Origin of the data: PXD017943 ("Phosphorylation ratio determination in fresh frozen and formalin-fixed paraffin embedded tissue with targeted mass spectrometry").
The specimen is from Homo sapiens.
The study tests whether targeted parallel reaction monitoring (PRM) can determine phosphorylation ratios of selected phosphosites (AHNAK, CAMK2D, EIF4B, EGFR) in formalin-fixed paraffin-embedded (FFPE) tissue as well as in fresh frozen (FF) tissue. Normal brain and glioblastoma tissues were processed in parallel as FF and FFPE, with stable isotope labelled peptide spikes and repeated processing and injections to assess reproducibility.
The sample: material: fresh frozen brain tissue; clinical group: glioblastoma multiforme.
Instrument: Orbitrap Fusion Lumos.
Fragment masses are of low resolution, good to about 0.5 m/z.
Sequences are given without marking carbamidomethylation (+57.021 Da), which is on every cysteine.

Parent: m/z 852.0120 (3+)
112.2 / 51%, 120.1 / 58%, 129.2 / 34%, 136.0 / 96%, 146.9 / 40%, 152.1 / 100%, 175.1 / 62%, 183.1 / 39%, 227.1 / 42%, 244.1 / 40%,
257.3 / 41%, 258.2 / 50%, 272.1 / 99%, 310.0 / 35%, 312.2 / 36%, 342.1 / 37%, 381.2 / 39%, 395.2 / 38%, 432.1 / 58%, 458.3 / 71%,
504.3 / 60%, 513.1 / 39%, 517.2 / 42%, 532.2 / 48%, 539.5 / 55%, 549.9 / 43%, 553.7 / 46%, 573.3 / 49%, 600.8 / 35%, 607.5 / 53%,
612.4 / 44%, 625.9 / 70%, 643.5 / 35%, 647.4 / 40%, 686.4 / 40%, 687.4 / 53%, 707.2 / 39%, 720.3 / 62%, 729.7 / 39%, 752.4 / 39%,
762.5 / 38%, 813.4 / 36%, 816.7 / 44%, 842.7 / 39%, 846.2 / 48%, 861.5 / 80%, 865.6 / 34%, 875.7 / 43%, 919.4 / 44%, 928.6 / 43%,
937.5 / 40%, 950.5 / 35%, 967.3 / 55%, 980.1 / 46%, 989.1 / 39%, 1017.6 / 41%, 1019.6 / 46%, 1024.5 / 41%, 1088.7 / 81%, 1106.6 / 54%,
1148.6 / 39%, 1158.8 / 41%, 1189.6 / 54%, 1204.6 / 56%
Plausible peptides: {"FFHVSSGVDGDTTSS[+79.9663]DDFDWPR": "65%", "FFHVSSGVDGDTTS[+79.9663]SDDFDWPR": "25%"}
Positional isomers that this scan does not fully resolve.
Measured neutral mass: 2553.014 Da
Peak labels (best match):
y1 175.1
y2 272.1
y3 458.3
y4 573.3
y5 720.3
y7 950.5
b3 432.1
b8 861.5
b10(2+) 517.2
b11 1148.6
parent-18(3+) 846.2
imm(F) 120.1